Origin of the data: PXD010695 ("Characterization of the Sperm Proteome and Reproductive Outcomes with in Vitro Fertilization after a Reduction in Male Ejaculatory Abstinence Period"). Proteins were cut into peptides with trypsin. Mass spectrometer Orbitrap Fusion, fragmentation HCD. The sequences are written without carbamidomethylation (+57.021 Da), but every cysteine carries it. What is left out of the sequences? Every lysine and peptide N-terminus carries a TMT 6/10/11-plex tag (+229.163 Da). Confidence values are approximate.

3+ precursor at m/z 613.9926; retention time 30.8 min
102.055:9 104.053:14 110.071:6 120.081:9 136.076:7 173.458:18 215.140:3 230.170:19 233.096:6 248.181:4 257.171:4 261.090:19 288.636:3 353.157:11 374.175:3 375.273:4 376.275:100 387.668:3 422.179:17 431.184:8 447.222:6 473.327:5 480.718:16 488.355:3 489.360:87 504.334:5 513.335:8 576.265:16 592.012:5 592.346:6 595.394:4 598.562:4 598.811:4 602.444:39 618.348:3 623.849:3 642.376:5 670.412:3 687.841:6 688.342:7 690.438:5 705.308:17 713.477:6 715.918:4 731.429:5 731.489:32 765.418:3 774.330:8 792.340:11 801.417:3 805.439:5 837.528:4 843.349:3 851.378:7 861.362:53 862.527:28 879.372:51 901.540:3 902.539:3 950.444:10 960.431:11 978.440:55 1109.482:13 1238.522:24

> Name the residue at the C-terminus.
It is lysine (K).

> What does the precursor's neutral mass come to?
Mass (neutral) 1838.956 Da, computed as (m/z − 1.00728) × 3.

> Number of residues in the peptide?
It contains 12 residues.

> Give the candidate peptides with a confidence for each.
GCEESSVMELLK
How sure: 99%
Alternatives: none in contention

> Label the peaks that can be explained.
m/z 102.055: E immonium
m/z 104.053: M immonium
m/z 230.170: whole tag
m/z 233.096: ME-CO internal
m/z 261.090: ME internal
m/z 374.175: MEL internal
m/z 376.275: y1
m/z 447.222: b2
m/z 489.360: y2
m/z 576.265: b3
m/z 602.444: y3
m/z 623.849: y9-H2O++
m/z 705.308: b4
m/z 713.477: y4-H2O
m/z 731.489: y4
m/z 774.330: b5-H2O
m/z 792.340: b5
m/z 851.378: a6
m/z 861.362: b6-H2O
m/z 862.527: y5
m/z 879.372: b6
m/z 950.444: a7
m/z 960.431: b7-H2O
m/z 978.440: b7
m/z 1109.482: b8
m/z 1238.522: b9

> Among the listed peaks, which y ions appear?
y1, y2, y3, y4 and y5.

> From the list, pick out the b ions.
b2, b3, b4, b5, b6, b7, b8 and b9.

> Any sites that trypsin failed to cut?
Zero.

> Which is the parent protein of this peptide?
Coiled-coil domain-containing protein 196 (CCDC196, A0A1B0GTZ2), residues 80 to 91.